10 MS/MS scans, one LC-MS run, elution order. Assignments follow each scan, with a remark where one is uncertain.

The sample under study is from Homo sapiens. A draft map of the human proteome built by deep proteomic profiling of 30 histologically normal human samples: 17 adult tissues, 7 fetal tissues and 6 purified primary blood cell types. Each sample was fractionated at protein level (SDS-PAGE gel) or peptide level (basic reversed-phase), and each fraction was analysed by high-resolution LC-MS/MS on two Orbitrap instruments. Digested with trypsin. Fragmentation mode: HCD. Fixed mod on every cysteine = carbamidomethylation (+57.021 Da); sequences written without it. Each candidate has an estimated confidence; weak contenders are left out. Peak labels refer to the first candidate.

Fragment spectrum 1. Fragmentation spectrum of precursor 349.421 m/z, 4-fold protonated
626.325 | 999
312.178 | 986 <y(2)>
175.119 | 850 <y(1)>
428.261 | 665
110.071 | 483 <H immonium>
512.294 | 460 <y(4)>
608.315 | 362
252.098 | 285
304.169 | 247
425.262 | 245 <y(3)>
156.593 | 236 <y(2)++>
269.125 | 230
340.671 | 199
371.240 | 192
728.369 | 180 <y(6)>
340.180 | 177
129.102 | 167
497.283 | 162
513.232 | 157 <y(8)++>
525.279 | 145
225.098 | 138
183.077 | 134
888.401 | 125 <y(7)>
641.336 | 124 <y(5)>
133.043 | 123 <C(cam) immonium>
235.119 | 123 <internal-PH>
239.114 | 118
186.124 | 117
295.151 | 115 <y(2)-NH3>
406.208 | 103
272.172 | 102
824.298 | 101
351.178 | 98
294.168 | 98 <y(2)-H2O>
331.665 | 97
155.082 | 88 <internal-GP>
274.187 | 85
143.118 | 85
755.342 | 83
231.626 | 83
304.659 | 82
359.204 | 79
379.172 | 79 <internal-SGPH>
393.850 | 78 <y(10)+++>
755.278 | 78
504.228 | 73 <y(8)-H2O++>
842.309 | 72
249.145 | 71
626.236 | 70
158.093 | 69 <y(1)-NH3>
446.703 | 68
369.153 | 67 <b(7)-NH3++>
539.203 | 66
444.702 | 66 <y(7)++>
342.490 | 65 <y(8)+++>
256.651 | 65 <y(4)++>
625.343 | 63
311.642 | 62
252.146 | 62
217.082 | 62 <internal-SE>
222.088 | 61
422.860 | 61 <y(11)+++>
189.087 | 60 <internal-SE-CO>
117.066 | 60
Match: KSGPHCSESIHR (confidence 99%)
PTMs: only the fixed ones; Bond coverage: 10 of 11

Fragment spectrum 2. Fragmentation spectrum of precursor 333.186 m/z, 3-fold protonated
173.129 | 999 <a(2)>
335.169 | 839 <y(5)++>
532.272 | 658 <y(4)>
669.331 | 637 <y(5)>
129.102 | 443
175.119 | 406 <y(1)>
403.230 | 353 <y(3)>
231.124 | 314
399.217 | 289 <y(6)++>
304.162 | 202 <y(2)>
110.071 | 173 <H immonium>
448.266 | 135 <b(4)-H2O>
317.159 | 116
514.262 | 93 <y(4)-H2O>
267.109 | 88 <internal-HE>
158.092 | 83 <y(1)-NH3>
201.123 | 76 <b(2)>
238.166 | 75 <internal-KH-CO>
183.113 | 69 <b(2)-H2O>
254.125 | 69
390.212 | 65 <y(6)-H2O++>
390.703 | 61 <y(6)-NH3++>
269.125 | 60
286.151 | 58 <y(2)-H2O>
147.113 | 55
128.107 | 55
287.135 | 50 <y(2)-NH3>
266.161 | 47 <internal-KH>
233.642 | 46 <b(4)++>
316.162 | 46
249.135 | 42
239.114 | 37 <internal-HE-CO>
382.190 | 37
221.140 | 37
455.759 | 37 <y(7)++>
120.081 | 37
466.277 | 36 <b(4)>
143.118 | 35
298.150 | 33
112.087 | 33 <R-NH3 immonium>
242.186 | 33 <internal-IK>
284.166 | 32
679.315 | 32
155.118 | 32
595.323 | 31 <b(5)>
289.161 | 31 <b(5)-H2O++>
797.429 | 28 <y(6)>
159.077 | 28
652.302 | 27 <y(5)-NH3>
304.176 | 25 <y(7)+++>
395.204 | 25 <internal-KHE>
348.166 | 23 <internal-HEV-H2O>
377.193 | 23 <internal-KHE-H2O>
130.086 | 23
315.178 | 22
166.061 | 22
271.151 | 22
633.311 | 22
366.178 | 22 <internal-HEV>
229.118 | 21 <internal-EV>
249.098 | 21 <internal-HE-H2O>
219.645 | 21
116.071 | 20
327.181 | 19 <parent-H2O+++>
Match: SIKHEVER (confidence 99%)
PTMs: none; Bond coverage: 7 of 7

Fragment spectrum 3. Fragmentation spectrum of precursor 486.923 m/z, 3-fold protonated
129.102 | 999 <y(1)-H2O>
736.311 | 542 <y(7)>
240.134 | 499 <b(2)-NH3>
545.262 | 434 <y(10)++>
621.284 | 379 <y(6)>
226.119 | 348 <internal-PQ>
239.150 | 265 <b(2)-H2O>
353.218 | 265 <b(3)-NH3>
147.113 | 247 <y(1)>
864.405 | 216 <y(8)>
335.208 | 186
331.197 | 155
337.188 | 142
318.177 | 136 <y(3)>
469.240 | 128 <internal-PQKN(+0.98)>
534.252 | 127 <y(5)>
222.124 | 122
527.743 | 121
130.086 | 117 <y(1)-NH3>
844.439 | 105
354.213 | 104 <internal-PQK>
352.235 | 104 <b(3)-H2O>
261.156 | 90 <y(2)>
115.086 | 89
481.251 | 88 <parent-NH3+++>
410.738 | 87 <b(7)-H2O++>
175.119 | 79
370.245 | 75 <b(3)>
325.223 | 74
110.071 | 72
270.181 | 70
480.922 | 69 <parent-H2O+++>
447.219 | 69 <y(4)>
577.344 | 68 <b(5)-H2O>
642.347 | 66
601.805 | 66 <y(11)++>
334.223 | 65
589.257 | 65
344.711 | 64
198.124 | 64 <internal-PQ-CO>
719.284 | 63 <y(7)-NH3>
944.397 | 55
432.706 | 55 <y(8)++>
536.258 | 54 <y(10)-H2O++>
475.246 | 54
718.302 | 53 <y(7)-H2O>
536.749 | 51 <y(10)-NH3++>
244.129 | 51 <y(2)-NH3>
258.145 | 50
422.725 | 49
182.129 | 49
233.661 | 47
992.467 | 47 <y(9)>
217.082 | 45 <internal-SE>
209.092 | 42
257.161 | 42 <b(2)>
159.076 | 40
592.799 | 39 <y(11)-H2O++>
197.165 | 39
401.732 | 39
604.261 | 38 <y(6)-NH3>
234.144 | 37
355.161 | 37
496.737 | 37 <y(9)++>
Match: QKLPQKN(+0.98)SSEGNK (confidence 99%)
PTMs: deamidation on N7; Bond coverage: 11 of 12

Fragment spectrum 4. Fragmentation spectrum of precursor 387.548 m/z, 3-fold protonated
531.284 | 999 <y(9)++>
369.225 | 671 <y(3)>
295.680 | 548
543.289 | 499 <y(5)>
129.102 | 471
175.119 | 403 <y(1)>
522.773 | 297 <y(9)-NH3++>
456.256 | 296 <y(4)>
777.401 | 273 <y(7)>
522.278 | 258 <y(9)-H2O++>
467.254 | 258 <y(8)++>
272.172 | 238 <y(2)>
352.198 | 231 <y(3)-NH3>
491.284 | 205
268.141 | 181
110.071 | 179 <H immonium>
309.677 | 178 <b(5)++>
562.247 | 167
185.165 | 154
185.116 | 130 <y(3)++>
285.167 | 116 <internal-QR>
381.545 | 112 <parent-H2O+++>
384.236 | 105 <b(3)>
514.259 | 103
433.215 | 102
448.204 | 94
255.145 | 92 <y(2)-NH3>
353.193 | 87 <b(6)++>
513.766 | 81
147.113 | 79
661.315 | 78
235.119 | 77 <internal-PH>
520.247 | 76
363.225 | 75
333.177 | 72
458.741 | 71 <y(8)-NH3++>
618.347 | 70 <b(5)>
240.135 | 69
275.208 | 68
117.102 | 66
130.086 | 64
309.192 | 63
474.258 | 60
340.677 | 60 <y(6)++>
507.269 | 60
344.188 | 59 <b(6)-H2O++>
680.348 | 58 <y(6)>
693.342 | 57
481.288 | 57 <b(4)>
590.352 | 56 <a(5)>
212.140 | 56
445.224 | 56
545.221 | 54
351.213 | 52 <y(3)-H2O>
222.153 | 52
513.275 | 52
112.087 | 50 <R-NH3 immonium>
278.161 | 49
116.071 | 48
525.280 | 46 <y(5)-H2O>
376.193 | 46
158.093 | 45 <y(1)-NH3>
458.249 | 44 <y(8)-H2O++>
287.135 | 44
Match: VQRPHSSPPR (confidence 99%)
PTMs: none; Bond coverage: 9 of 9

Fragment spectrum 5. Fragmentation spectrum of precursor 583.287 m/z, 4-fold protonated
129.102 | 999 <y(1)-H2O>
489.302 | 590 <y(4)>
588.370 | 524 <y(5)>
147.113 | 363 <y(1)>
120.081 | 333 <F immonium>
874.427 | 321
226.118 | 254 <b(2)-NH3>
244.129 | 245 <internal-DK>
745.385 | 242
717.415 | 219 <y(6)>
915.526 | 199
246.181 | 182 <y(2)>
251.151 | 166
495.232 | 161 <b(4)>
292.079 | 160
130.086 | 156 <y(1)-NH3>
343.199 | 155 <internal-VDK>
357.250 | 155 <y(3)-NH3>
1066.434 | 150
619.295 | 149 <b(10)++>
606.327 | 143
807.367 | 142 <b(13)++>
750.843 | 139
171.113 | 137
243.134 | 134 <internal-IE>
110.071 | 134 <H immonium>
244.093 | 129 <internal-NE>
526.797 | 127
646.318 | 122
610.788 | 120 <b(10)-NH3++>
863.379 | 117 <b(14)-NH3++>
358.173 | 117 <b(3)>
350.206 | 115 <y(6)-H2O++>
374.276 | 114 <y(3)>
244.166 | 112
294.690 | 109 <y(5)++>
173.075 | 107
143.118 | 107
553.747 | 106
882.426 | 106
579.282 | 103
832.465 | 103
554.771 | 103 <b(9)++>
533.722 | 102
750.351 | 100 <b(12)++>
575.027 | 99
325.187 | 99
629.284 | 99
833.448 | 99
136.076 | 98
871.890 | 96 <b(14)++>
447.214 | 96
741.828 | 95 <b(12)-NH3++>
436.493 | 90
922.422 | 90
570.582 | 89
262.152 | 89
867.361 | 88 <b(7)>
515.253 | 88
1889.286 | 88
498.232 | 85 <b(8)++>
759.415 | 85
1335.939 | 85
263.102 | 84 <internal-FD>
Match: KNN(+0.98)HQEDKIEFDNEVDKVK (confidence 55%); or KN(+0.98)NHQEDKIEFDNEVDKVK (confidence 45%)

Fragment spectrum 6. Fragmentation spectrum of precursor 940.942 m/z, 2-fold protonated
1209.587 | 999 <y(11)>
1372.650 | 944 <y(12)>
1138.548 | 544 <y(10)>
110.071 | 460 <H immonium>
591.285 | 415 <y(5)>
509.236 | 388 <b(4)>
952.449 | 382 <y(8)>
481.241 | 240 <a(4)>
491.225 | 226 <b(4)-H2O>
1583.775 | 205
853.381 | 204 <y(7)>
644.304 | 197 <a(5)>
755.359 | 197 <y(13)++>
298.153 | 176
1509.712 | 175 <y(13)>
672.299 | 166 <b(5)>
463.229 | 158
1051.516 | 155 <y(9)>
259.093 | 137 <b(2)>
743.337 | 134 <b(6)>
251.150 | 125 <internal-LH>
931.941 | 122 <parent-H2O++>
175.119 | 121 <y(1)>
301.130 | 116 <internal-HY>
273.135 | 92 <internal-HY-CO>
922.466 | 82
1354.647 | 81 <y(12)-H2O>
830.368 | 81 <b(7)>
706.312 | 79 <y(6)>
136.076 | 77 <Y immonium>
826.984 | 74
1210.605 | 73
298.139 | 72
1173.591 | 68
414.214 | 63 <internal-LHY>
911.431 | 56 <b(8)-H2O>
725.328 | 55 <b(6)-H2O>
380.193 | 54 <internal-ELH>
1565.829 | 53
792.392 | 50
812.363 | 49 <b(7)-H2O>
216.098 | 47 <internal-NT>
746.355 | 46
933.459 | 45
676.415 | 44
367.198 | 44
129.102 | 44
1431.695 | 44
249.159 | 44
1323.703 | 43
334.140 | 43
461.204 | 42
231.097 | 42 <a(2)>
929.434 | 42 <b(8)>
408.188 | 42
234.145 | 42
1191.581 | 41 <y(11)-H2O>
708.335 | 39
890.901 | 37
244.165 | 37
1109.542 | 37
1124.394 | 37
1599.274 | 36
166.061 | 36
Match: EELHYASVVFDSNTNR (confidence 99%)
PTMs: none; Bond coverage: 11 of 15

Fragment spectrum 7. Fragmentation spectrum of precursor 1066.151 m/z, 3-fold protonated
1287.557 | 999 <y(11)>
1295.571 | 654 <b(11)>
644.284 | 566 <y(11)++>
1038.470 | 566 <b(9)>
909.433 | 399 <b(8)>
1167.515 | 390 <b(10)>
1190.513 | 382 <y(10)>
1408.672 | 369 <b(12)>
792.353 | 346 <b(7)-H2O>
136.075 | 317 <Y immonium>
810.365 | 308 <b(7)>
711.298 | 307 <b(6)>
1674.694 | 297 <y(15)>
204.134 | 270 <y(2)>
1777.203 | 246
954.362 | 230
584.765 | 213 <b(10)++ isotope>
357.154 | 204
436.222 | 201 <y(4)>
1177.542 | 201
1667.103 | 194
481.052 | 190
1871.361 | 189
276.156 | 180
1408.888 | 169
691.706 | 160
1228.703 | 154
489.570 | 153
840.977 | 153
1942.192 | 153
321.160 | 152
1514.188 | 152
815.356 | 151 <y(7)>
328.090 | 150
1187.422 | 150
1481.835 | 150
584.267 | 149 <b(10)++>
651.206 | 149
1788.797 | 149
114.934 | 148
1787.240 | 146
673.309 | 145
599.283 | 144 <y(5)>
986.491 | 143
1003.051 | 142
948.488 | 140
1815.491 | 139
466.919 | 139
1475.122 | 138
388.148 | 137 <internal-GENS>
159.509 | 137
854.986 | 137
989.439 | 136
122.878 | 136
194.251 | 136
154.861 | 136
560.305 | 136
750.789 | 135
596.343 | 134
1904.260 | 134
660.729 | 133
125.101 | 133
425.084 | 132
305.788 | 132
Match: DIDHETVVEEQIIGENSPPDYSEYMTGK as its M+1 isotope (confidence 90%)
PTMs: none; Bond coverage: 14 of 27

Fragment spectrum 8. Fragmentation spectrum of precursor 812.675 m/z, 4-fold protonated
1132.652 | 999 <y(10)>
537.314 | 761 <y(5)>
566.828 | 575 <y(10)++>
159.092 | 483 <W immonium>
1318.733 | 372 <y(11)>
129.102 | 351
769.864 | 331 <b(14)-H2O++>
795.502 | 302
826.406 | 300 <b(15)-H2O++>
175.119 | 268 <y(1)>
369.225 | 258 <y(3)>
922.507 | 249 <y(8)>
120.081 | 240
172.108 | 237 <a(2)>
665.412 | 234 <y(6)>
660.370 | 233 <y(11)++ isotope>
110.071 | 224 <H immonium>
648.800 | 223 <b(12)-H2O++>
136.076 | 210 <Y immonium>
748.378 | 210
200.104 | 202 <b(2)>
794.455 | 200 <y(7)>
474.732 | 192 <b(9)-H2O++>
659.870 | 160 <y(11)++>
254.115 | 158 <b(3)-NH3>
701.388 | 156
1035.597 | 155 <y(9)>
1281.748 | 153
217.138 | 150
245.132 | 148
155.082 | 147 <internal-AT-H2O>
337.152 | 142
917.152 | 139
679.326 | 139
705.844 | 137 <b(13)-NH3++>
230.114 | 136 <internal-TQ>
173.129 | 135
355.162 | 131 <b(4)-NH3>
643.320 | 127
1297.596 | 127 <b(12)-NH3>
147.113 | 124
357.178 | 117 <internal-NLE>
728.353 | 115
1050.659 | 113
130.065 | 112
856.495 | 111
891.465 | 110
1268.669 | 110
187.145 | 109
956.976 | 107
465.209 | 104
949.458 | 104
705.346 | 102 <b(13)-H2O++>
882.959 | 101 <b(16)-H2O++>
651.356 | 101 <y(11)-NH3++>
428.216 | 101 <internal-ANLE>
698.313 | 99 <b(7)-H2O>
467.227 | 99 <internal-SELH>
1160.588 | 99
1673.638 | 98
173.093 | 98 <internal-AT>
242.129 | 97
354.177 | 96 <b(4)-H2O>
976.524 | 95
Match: QAATQSELHYANLELLM(+15.99)WPLQEKPAPPR (confidence 90%)
PTMs: oxidation on M17; Bond coverage: 10 of 27

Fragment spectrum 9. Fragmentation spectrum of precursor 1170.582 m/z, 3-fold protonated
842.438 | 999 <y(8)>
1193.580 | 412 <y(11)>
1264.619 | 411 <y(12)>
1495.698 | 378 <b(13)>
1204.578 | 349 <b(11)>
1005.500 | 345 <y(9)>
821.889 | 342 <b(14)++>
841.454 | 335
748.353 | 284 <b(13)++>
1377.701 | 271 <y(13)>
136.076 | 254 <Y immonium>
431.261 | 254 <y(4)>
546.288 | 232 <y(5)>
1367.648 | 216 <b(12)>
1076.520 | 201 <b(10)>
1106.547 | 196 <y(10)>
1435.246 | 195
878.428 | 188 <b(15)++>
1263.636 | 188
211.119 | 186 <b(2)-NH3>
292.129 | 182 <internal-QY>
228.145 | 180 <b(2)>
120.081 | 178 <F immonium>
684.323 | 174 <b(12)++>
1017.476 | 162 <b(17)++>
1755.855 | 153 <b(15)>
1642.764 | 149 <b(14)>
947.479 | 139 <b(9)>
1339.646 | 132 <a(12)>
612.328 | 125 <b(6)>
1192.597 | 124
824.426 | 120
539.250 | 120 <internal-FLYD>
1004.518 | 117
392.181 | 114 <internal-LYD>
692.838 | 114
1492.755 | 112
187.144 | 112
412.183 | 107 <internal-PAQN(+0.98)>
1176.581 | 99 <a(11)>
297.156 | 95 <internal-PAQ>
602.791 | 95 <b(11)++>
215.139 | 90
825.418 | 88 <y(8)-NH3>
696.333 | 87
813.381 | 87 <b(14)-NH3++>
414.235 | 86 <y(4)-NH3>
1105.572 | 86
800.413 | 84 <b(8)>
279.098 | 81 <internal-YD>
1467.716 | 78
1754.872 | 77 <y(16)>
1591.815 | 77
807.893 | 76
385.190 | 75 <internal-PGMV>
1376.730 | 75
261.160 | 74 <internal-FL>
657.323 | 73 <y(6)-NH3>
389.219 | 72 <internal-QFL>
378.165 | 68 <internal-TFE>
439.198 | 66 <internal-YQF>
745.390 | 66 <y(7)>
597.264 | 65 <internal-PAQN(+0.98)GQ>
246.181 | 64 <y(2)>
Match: ARPGMVSTFEQYQFLYDVIASTYPAQN(+0.98)GQVK (confidence 90%)
PTMs: deamidation on N27; Bond coverage: 21 of 30

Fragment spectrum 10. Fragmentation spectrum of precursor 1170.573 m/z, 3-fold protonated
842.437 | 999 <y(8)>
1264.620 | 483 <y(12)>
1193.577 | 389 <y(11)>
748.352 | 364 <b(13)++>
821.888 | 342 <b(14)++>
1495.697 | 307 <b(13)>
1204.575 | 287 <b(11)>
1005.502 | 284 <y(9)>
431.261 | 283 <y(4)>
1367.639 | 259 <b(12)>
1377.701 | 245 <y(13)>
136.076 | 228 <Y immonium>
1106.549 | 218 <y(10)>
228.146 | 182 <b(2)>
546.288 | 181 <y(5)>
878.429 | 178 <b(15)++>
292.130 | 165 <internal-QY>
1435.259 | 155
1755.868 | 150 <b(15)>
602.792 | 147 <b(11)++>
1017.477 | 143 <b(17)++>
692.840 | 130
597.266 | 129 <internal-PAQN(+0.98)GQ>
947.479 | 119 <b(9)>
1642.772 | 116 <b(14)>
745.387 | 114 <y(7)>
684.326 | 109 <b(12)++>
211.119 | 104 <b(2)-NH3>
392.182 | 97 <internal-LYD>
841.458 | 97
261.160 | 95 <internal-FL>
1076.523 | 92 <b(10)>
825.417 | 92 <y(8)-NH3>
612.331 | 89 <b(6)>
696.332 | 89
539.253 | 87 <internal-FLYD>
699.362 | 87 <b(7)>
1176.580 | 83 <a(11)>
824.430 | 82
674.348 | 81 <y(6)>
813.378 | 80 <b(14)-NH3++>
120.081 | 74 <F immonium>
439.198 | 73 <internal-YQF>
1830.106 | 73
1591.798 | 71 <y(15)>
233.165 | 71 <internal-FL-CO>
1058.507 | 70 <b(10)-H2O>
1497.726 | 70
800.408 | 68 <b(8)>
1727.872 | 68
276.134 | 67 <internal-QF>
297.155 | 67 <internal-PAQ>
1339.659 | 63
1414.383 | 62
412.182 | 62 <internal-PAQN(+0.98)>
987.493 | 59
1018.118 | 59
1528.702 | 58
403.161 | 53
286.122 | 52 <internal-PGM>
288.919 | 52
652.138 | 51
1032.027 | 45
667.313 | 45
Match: ARPGMVSTFEQYQFLYDVIASTYPAQN(+0.98)GQVK (confidence 99%)
PTMs: deamidation on N27; Bond coverage: 23 of 30